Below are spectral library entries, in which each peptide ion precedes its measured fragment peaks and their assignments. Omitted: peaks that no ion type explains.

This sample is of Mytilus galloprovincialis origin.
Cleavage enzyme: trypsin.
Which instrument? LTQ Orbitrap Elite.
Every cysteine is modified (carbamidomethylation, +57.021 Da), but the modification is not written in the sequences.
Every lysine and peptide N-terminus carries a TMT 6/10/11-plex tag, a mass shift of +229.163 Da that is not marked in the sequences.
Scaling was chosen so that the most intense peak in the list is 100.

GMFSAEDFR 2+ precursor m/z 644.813
102.055 6 imm. E
112.087 6 imm. R-NH3
120.081 36 imm. F
175.119 75 y1
230.170 93 tag ion
259.197 8 a1
287.192 16 b1
305.161 15 y2-NH3
322.187 100 y2
390.237 14 a2
418.232 20 b2
537.307 10 a3
565.301 14 b3
624.340 9 a4
634.324 9 b4-H2O
652.333 21 b4
695.374 9 a5
723.370 13 b5
967.440 21 b7
Est. probability: 0.99